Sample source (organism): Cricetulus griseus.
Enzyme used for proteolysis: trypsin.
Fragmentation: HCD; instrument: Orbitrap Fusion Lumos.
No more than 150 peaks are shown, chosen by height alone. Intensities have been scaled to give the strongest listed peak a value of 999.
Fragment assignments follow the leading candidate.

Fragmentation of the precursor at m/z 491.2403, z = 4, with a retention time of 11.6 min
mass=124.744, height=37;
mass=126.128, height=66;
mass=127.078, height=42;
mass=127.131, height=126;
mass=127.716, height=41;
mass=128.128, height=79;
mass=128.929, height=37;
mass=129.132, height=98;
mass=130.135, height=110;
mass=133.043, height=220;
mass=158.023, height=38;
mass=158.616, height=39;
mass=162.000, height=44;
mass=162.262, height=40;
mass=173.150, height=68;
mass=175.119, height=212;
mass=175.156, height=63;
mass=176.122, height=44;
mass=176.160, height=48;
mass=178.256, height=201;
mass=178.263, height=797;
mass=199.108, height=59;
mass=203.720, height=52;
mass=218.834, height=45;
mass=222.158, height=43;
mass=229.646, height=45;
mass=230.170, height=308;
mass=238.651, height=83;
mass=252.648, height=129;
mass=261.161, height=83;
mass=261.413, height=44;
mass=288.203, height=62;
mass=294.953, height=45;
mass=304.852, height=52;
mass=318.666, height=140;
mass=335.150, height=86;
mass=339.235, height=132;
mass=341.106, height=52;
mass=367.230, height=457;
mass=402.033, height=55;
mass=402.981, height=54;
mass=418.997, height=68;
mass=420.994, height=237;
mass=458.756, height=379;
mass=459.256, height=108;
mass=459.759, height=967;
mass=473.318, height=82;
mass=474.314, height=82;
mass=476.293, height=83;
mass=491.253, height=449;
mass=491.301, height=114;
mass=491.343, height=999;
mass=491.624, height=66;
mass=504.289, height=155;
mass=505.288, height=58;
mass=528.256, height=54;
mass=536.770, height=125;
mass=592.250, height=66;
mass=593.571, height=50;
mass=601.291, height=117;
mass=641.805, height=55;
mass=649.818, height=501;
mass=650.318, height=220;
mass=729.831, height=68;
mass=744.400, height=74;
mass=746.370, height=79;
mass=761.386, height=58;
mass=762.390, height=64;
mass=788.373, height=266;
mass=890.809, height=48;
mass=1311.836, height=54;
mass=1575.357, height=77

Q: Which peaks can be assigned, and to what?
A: 175.119 [y1 +R], 335.150 [y2 +C(+57.02)], 592.250 [y4 +QE], 788.373 [y6 +PV], 536.770 [y8++ +QR], 601.291 [y9++ +E], 649.818 [y10++ +P], 729.831 [y11++ +C(+57.02)], 367.230 [b1 +(+229.16)-H], 504.289 [b2 +H], 252.648 [b2++], 528.256 [y8-NH3++], 339.235 [a1], 476.293 [a2], 133.043 [Imm-C(cam)], 230.170 [whole tag], 126.128 [reporter], 127.131 [reporter], 128.128 [reporter], 129.132 [reporter], 130.135 [reporter], 176.122 [y1 isotope], 505.288 [b2 isotope], 650.318 [y10++ isotope]

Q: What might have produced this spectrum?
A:
* (+229.16)-HHC(+57.02)PEQRPVQEC(+57.02)R | near certain

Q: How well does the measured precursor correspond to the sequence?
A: The deviation from the calculated m/z of 491.2401 is +0.5 ppm.

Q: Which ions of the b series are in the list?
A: b1 and b2.

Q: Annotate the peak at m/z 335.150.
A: For m/z 335.150, the assignment is y2: the last 2 residues (CR), charge 1+.